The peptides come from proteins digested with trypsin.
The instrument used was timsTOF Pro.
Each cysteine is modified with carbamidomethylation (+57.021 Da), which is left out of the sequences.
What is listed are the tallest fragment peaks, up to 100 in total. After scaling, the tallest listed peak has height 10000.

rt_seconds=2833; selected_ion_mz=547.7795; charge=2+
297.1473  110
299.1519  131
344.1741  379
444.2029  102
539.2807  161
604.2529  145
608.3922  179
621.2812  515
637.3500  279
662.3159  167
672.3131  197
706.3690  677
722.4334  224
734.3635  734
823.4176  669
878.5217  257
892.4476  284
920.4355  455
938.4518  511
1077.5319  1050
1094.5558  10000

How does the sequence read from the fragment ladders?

Neutral precursor mass: 1093.544 Da, from m/z 547.7795 at charge 2+.

The y-ion series, read from the C-terminus, with a start of 19.018 (water plus a proton):
y 637.3500: +618.3322 = residues not identified by this step
y 823.4176: +186.0676 = W
y 938.4518: +115.0342 = D
Remainder from the last y ion to MH+: 156.10 = R

Stepping through the b ions from the N-terminus, beginning from a proton (1.007):
b 621.2812: +620.2739 = residues not identified by this step
b 734.3635: +113.0823 = L/I
b 920.4355: +186.0720 = W
From the last b ion up to MH+ less water: 156.11 = R

Given the precursor mass, the b ion at 621.2812 and the y ion at 637.3500 break bonds that are 163.07 apart: Y

The peptide comes out as RDWYIWR, calculated mass 1093.546 Da. The steps do not tell L from I, so the letters chosen there are not shown by the ladders.

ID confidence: secure, 99%
What each peak is:
- precursor, 1094.56
- b(5), 734.36
- a(5), 706.37
- y(5), 823.42
- b(4), 621.28
- y(6), 938.45
- b(6), 920.44
- y(2)-NH3, 344.17
- a(6), 892.45
- y(4), 637.35
- b(4)-NH3, 604.25